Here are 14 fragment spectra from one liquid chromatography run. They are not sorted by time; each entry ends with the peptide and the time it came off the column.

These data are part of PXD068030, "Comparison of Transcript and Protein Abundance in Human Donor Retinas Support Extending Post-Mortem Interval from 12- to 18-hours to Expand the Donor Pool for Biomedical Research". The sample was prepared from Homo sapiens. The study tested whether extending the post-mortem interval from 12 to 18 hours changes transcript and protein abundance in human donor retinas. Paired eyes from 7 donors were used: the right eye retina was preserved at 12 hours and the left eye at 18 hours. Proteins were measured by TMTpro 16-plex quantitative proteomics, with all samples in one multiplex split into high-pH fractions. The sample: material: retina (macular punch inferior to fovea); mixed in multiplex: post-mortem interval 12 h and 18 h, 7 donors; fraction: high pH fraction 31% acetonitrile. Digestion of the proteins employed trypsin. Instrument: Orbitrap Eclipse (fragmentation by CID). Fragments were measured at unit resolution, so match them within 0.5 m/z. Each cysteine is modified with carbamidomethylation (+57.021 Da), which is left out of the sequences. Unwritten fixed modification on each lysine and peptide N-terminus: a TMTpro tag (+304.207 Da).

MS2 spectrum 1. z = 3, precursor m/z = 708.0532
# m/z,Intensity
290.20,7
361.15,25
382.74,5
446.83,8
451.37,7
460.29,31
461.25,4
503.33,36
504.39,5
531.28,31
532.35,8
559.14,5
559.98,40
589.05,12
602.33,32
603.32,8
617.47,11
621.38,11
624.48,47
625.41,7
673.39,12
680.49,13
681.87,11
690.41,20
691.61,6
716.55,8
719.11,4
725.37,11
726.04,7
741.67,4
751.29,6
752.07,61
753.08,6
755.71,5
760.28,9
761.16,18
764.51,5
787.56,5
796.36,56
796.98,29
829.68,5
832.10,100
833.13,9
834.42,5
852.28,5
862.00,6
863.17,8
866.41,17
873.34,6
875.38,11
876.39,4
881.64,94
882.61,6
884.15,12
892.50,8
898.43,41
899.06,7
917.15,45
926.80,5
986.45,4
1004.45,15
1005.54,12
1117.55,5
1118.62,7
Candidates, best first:
1. AGALFQLLEDSAAAVADR (prob. 99%)
Fragment matches: 290.20 [y2+] | 361.15 [y3+] | 460.29 [y4+] | 531.28 [y5+] | 602.33 [y6+] | 673.39 [y7+] | 760.28 [y8+] | 875.38 [y9+] | 1004.45 [y10+] | 1117.55 [y11+] | 617.47 [b4+] | 764.51 [b5+] | 892.50 [b6+] | 1118.62 [b8+] | 624.48 [b9++] | 681.87 [b10++] | 725.37 [b11++] | 761.16 [b12++] | 796.36 [b13++] | 832.10 [b14++] | 881.64 [b15++] | 917.15 [b16++] | 986.45 [y10-H2O+] | 716.55 [b11-H2O++] | 752.07 [b12-H2O++] | 787.56 [b13-H2O++] | 461.25 [y4+ isotope] | 532.35 [y5+ isotope] | 603.32 [y6+ isotope] | 876.39 [y9+ isotope]
Recorded at 114.7 min

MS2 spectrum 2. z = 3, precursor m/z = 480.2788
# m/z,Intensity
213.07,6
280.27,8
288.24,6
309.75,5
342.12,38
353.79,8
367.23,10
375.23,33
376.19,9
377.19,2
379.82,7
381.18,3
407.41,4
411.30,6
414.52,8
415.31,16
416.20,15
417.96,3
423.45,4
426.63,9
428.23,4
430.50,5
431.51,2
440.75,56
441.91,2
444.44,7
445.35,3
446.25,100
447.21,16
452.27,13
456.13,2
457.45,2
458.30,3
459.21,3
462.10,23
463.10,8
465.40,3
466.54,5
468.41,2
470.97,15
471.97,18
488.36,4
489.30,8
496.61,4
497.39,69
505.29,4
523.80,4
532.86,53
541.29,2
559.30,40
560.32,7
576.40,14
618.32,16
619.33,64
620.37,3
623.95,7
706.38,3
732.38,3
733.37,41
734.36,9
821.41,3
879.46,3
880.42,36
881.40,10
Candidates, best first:
1. ALEDFLASLR (prob. 99%)
Fragment matches: 288.24 [y2+] | 375.23 [y3+] | 446.25 [y4+] | 559.30 [y5+] | 280.27 [y5++] | 706.38 [y6+] | 353.79 [y6++] | 821.41 [y7+] | 411.30 [y7++] | 489.30 [b2+] | 618.32 [b3+] | 733.37 [b4+] | 367.23 [b4++] | 880.42 [b5+] | 440.75 [b5++] | 497.39 [b6++] | 532.86 [b7++] | 576.40 [b8++] | 428.23 [y4-H2O+] | 541.29 [y5-H2O+] | 447.21 [y4+ isotope] | 560.32 [y5+ isotope] | 734.36 [b4+ isotope] | 881.40 [b5+ isotope]
Recorded at 97.9 min

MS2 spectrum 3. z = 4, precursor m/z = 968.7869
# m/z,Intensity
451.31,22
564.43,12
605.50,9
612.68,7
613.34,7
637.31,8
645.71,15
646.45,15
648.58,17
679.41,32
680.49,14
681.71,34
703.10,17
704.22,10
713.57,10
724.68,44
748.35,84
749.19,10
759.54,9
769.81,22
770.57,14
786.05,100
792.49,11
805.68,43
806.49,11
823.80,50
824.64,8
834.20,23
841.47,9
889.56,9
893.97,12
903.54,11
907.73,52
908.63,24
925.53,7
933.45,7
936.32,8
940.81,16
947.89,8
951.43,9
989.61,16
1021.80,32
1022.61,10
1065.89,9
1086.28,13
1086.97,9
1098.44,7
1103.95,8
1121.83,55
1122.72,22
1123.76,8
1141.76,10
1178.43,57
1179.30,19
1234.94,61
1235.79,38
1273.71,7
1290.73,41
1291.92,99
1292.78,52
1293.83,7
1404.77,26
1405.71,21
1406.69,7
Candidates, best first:
1. LNLIHSEISNLAGFEVEAIINPTNADIDLK (prob. 99%)
Fragment matches: 451.31 [y1+] | 564.43 [y2+] | 679.41 [y3+] | 792.49 [y4+] | 1290.73 [y9+] | 1404.77 [y10+] | 703.10 [y10++] | 759.54 [y11++] | 1103.95 [y17++] | 613.34 [b8++] | 713.57 [b10++] | 805.68 [b12++] | 834.20 [b13++] | 1021.80 [b16++] | 1086.28 [b17++] | 1121.83 [b18++] | 1178.43 [b19++] | 1234.94 [b20++] | 1291.92 [b21++] | 889.56 [y5-H2O+] | 1273.71 [y9-NH3+] | 907.73 [b14++ or y5+] | 680.49 [y3+ isotope] | 1405.71 [y10+ isotope]
Recorded at 116.2 min

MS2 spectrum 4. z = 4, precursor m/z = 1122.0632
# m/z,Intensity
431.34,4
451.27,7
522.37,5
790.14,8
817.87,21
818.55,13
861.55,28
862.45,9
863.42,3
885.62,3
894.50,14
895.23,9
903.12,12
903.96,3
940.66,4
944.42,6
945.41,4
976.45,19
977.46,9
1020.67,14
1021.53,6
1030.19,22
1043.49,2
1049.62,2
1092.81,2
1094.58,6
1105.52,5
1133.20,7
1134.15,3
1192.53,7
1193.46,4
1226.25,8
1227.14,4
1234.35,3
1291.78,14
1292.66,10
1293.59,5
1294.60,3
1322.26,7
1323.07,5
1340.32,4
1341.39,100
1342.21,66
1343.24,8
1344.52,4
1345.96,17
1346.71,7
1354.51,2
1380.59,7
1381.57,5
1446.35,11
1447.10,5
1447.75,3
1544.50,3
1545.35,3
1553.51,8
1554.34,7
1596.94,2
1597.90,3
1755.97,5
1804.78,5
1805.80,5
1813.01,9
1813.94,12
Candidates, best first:
1. KFCAGGSYVGEDCPQWMVPITISTSEDPNQAK (prob. 99%)
Fragment matches: 451.27 [y1+] | 522.37 [y2+] | 861.55 [y5+] | 431.34 [y5++] | 976.45 [y6+] | 1105.52 [y7+] | 1192.53 [y8+] | 1380.59 [y10+] | 1804.78 [y14+] | 903.12 [y14++] | 818.55 [b10++] | 1020.67 [b13++] | 1133.20 [b15++] | 1226.25 [b16++] | 1291.78 [b17++] | 1341.39 [b18++] | 1446.35 [b20++] | 1553.51 [b22++] | 1596.94 [b23++] | 1813.01 [b27++] | 862.45 [y5+ isotope] | 977.46 [y6+ isotope] | 1193.46 [y8+ isotope] | 1381.57 [y10+ isotope] | 1805.80 [y14+ isotope]
Recorded at 82.3 min

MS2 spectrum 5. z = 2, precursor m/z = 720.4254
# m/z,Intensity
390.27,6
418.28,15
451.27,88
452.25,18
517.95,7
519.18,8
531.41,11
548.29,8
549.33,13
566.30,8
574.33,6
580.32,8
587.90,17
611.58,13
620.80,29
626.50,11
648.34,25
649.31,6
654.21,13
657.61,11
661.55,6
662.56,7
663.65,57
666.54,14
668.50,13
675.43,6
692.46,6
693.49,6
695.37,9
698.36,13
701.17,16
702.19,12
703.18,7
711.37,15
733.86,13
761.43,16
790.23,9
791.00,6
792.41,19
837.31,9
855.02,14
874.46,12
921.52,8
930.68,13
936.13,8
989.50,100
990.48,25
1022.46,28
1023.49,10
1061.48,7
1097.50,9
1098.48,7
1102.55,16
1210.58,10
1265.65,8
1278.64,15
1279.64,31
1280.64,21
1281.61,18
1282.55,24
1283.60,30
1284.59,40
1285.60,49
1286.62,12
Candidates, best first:
1. LTELLDLYR (prob. 99%)
Fragment matches: 451.27 [y3+] | 566.30 [y4+] | 792.41 [y6+] | 921.52 [y7+] | 1022.46 [y8+] | 418.28 [b1+] | 519.18 [b2+] | 648.34 [b3+] | 761.43 [b4+] | 874.46 [b5+] | 989.50 [b6+] | 1102.55 [b7+] | 1265.65 [b8+] | 390.27 [a1+] | 711.37 [precursor-H2O++] | 452.25 [y3+ isotope] | 649.31 [b3+ isotope] | 990.48 [b6+ isotope] | 1023.49 [y8+ isotope]
Recorded at 89.6 min

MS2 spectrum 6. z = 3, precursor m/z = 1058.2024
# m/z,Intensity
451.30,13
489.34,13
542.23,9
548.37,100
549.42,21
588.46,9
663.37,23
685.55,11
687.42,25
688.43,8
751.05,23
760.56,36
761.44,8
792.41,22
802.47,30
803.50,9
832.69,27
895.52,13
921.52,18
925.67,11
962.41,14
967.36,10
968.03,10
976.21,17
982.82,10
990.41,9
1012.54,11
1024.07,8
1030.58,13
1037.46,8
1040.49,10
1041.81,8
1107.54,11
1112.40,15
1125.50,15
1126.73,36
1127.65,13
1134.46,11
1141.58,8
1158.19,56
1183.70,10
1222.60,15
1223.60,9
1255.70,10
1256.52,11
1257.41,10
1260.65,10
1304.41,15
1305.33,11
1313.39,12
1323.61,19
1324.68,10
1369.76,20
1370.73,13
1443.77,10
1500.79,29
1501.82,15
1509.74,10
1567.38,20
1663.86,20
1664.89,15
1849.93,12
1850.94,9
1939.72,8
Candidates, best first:
1. AIVVDPLNGWMYWTDWEEDPK (prob. 99%)
Fragment matches: 451.30 [y1+] | 548.37 [y2+] | 663.37 [y3+] | 792.41 [y4+] | 921.52 [y5+] | 1107.54 [y6+] | 1222.60 [y7+] | 1323.61 [y8+] | 1509.74 [y9+] | 1024.07 [y13++] | 489.34 [b2+] | 588.46 [b3+] | 687.42 [b4+] | 802.47 [b5+] | 1012.54 [b7+] | 1183.70 [b9+] | 1369.76 [b10+] | 685.55 [b10++] | 1500.79 [b11+] | 751.05 [b11++] | 1663.86 [b12+] | 832.69 [b12++] | 1849.93 [b13+] | 925.67 [b13++] | 976.21 [b14++] | 1255.70 [b18++] | 1313.39 [b19++] | 1126.73 [b16++ or b8+] | 549.42 [y2+ isotope] | 688.43 [b4+ isotope] | 803.50 [b5+ isotope] | 1223.60 [y7+ isotope] | 1324.68 [y8+ isotope] | 1370.73 [b10+ isotope] | 1501.82 [b11+ isotope] | 1664.89 [b12+ isotope] | 1850.94 [b13+ isotope]
Recorded at 114.3 min

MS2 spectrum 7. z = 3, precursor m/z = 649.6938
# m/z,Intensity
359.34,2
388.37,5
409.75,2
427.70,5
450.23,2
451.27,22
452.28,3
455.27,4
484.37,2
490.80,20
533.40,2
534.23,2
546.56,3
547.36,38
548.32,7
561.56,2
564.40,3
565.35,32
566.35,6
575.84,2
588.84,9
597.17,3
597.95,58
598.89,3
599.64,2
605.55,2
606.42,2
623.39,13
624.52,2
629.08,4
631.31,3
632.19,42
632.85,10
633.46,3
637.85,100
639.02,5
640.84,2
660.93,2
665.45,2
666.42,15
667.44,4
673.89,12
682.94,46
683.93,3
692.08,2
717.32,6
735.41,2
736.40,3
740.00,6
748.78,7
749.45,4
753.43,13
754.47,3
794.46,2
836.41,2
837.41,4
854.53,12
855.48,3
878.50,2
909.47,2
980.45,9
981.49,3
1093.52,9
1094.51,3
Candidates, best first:
1. GGDLFDAITSTNK (prob. 99%)
Fragment matches: 451.27 [y1+] | 565.35 [y2+] | 666.42 [y3+] | 753.43 [y4+] | 854.53 [y5+] | 427.70 [y5++] | 484.37 [y6++] | 534.23 [b3+] | 794.46 [b5+] | 909.47 [b6+] | 455.27 [b6++] | 980.45 [b7+] | 490.80 [b7++] | 1093.52 [b8+] | 597.95 [b9++] | 735.41 [y4-H2O+] | 736.40 [y4-NH3+] | 837.41 [y5-NH3+] | 588.84 [b9-H2O++] | 632.19 [b10-H2O++] | 682.94 [b11-H2O++] | 547.36 [b8++ or y2-H2O+] | 452.28 [y1+ isotope] | 566.35 [y2+ isotope] | 667.44 [y3+ isotope] | 754.47 [y4+ isotope] | 855.48 [y5+ isotope] | 981.49 [b7+ isotope] | 1094.51 [b8+ isotope]
Recorded at 72.6 min

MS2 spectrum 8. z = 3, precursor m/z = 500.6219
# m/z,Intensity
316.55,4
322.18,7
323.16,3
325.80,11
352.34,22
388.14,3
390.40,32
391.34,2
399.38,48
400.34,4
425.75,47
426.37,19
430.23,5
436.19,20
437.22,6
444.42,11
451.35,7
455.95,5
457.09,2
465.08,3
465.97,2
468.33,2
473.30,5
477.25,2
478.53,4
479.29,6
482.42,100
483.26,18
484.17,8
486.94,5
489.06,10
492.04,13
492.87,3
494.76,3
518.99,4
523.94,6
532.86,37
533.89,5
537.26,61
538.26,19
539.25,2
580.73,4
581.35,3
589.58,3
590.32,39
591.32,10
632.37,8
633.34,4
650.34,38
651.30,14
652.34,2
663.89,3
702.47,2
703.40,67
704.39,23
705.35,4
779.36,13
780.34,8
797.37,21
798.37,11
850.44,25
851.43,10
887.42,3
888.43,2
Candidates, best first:
1. GDLLFLTNFR (prob. 99%)
Fragment matches: 322.18 [y2+] | 436.19 [y3+] | 537.26 [y4+] | 650.34 [y5+] | 325.80 [y5++] | 797.37 [y6+] | 399.38 [y6++] | 477.25 [b2+] | 590.32 [b3+] | 703.40 [b4+] | 352.34 [b4++] | 850.44 [b5+] | 425.75 [b5++] | 482.42 [b6++] | 532.86 [b7++] | 779.36 [y6-H2O+] | 437.22 [y3+ isotope] | 538.26 [y4+ isotope] | 591.32 [b3+ isotope] | 651.30 [y5+ isotope] | 704.39 [b4+ isotope] | 798.37 [y6+ isotope] | 851.43 [b5+ isotope]
Recorded at 85.9 min

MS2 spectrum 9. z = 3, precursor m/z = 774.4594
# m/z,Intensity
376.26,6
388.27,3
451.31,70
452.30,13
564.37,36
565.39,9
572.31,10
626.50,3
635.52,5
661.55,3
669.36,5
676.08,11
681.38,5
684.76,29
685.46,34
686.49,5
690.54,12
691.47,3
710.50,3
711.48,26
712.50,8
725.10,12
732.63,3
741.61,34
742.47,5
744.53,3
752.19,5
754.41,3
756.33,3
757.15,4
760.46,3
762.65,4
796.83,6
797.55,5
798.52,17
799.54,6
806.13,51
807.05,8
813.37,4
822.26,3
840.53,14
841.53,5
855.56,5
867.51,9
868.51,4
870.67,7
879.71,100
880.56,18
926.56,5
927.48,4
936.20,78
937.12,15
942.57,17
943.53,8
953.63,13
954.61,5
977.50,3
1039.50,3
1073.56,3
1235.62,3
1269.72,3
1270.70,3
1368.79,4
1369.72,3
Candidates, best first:
1. APVILGSPDDVLEFLK (prob. 99%)
Fragment matches: 451.31 [y1+] | 564.37 [y2+] | 711.48 [y3+] | 840.53 [y4+] | 953.63 [y5+] | 690.54 [y9++] | 762.65 [y11++] | 376.26 [b1+] | 572.31 [b3+] | 685.46 [b4+] | 798.52 [b5+] | 855.56 [b6+] | 942.57 [b7+] | 1039.50 [b8+] | 1269.72 [b10+] | 635.52 [b10++] | 1368.79 [b11+] | 684.76 [b11++] | 741.61 [b12++] | 806.13 [b13++] | 879.71 [b14++] | 936.20 [b15++] | 681.38 [y9-H2O++] | 725.10 [y10-H2O++] | 676.08 [b11-H2O++] | 452.30 [y1+ isotope] | 565.39 [y2+ isotope] | 686.49 [b4+ isotope] | 712.50 [y3+ isotope] | 799.54 [b5+ isotope] | 841.53 [y4+ isotope] | 943.53 [b7+ isotope] | 954.61 [y5+ isotope] | 1369.72 [b11+ isotope]
Recorded at 105.5 min

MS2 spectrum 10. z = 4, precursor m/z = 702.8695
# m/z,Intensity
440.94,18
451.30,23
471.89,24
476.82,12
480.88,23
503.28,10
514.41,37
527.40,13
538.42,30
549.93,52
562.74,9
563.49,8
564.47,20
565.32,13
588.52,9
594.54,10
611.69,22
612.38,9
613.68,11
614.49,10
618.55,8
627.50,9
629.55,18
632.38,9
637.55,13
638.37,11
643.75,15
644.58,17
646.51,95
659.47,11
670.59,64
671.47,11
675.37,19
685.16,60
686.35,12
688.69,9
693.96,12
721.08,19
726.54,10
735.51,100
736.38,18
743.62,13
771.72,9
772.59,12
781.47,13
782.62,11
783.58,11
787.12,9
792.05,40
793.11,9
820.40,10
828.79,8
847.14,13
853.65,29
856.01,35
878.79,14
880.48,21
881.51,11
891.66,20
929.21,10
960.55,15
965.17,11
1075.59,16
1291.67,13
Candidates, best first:
1. FLSEVFAQLTDEATDDDKR (prob. 99%)
Fragment matches: 527.40 [y6++] | 627.50 [y8++] | 685.16 [y9++] | 735.51 [y10++] | 792.05 [y11++] | 856.01 [y12++] | 891.66 [y13++] | 965.17 [y14++] | 781.47 [b4+] | 880.48 [b5+] | 514.41 [b6++] | 549.93 [b7++] | 670.59 [b9++] | 721.08 [b10++] | 878.79 [b13++] | 929.21 [b14++] | 881.51 [b5+ isotope]
Recorded at 104.3 min

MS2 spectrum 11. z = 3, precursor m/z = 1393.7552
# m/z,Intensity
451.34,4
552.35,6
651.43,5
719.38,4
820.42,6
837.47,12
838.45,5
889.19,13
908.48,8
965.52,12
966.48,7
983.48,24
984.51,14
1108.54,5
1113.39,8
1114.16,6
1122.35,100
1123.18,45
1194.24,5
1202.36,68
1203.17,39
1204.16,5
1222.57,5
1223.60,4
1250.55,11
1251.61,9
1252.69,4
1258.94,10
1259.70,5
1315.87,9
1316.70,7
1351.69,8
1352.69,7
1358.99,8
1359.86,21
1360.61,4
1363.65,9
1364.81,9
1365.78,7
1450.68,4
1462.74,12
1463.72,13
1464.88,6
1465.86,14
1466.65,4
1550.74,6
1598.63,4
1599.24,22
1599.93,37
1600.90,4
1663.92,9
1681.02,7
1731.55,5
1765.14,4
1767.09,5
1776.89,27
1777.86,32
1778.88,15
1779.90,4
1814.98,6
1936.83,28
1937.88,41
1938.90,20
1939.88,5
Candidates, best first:
1. TELATYPGIIVSNICPGPVQSNIVENSLAGEVTK (prob. 99%)
Fragment matches: 451.34 [y1+] | 552.35 [y2+] | 651.43 [y3+] | 837.47 [y5+] | 908.48 [y6+] | 1108.54 [y8+] | 1222.57 [y9+] | 1351.69 [y10+] | 1450.68 [y11+] | 1122.35 [y19++] | 1202.36 [y20++] | 1258.94 [y21++] | 1315.87 [y22++] | 1358.99 [y23++] | 1550.74 [y27++] | 1599.24 [y28++] | 719.38 [b4+] | 983.48 [b6+] | 1250.55 [b9+] | 1363.65 [b10+] | 1462.74 [b11+] | 1663.92 [b13+] | 1776.89 [b14+] | 889.19 [b14++] | 1936.83 [b15+] | 965.52 [b6-H2O+] | 838.45 [y5+ isotope] | 966.48 [b6-H2O+ isotope] | 984.51 [b6+ isotope] | 1223.60 [y9+ isotope] | 1352.69 [y10+ isotope] | 1463.72 [b11+ isotope] | 1777.86 [b14+ isotope]
Recorded at 98.0 min

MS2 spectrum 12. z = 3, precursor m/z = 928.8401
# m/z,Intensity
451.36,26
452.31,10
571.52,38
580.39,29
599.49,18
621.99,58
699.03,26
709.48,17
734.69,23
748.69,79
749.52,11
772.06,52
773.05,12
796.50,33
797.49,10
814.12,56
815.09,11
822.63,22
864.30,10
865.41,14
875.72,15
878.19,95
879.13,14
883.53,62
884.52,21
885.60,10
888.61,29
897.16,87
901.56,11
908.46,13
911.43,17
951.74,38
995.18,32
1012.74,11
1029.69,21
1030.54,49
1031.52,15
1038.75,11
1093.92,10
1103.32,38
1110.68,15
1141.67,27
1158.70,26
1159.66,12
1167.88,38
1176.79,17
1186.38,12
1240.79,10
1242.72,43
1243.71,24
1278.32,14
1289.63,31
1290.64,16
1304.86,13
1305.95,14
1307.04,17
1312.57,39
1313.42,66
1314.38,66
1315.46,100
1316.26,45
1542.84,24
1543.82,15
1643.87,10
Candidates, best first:
1. QKFETPGVMQFSSEEK (prob. 99%)
Fragment matches: 451.36 [y1+] | 580.39 [y2+] | 709.48 [y3+] | 796.50 [y4+] | 883.53 [y5+] | 1030.54 [y6+] | 1158.70 [y7+] | 1289.63 [y8+] | 1542.84 [y11+] | 772.06 [y11++] | 1643.87 [y12+] | 822.63 [y12++] | 1176.79 [y15++] | 1012.74 [b3+] | 1141.67 [b4+] | 571.52 [b4++] | 1242.72 [b5+] | 621.99 [b5++] | 699.03 [b7++] | 748.69 [b8++] | 814.12 [b9++] | 878.19 [b10++] | 951.74 [b11++] | 995.18 [b12++] | 1038.75 [b13++] | 1103.32 [b14++] | 1167.88 [b15++] | 1029.69 [b13-H2O++] | 865.41 [y5-H2O+ or b2+] | 452.31 [y1+ isotope] | 797.49 [y4+ isotope] | 884.52 [y5+ isotope] | 1031.52 [y6+ isotope] | 1159.66 [y7+ isotope] | 1243.71 [b5+ isotope] | 1290.64 [y8+ isotope] | 1543.82 [y11+ isotope]
Recorded at 61.7 min

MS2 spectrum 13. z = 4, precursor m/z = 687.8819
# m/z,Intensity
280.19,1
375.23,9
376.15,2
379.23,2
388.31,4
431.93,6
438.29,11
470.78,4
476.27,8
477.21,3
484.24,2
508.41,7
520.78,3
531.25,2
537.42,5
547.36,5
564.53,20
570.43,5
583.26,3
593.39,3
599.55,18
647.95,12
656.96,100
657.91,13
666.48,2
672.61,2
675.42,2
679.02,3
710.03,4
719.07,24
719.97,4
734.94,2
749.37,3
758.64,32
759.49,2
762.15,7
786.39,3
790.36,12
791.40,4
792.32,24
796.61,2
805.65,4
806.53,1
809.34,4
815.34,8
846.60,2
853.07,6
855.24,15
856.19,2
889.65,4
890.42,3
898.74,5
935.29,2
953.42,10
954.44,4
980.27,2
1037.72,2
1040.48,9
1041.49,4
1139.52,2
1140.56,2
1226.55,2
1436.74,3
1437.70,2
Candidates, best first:
1. YDPSLKPLSVSYDQATSLR (prob. 99%)
Fragment matches: 375.23 [y3+] | 476.27 [y4+] | 547.36 [y5+] | 675.42 [y6+] | 790.36 [y7+] | 953.42 [y8+] | 1040.48 [y9+] | 520.78 [y9++] | 1139.52 [y10+] | 570.43 [y10++] | 1226.55 [y11+] | 1436.74 [y13+] | 719.07 [y13++] | 583.26 [b2+] | 656.96 [b6++] | 805.65 [b9++] | 855.24 [b10++] | 898.74 [b11++] | 980.27 [b12++] | 1037.72 [b13++] | 758.64 [b15+++] | 749.37 [b4-H2O+] | 647.95 [b6-H2O++] | 889.65 [b11-H2O++] | 376.15 [y3+ isotope] | 791.40 [y7+ isotope] | 954.44 [y8+ isotope] | 1041.49 [y9+ isotope] | 1140.56 [y10+ isotope] | 1437.70 [y13+ isotope]
Recorded at 68.1 min

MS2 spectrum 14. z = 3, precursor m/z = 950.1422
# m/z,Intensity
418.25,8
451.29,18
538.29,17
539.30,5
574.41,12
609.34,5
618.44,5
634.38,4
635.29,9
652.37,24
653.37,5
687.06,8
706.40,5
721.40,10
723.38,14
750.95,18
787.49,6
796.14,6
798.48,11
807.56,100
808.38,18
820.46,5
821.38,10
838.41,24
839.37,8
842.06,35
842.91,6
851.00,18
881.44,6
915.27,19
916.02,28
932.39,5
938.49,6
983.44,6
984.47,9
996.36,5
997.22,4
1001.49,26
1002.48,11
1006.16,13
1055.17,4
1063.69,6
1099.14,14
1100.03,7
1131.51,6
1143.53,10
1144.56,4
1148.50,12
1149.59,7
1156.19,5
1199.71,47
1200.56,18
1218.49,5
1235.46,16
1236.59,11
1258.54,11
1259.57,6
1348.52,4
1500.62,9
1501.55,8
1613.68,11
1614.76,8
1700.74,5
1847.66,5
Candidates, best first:
1. IGVFCDFDGGQLSFYDANSK (prob. 99%)
Fragment matches: 451.29 [y1+] | 538.29 [y2+] | 652.37 [y3+] | 723.38 [y4+] | 838.41 [y5+] | 1001.49 [y6+] | 1148.50 [y7+] | 1235.46 [y8+] | 618.44 [y8++] | 1348.52 [y9+] | 796.14 [y12++] | 418.25 [b1+] | 574.41 [b3+] | 721.40 [b4+] | 881.44 [b5+] | 996.36 [b6+] | 1143.53 [b7+] | 1258.54 [b8+] | 687.06 [b10++] | 1500.62 [b11+] | 750.95 [b11++] | 1613.68 [b12+] | 807.56 [b12++] | 1700.74 [b13+] | 851.00 [b13++] | 1006.16 [b15++] | 1063.69 [b16++] | 1099.14 [b17++] | 1156.19 [b18++] | 1199.71 [b19++] | 634.38 [y3-H2O+] | 635.29 [y3-NH3+] | 706.40 [y4-NH3+] | 820.46 [y5-H2O+] | 821.38 [y5-NH3+] | 983.44 [y6-H2O+] | 1131.51 [y7-NH3+] | 1218.49 [y8-NH3+] | 798.48 [b12-H2O++] | 842.06 [b13-H2O++] | 984.47 [y15++ or y6-NH3+] | 539.30 [y2+ isotope] | 653.37 [y3+ isotope] | 839.37 [y5+ isotope] | 1002.48 [y6+ isotope] | 1144.56 [b7+ isotope] | 1149.59 [y7+ isotope] | 1236.59 [y8+ isotope] | 1259.57 [b8+ isotope] | 1501.55 [b11+ isotope] | 1614.76 [b12+ isotope]
Recorded at 92.3 min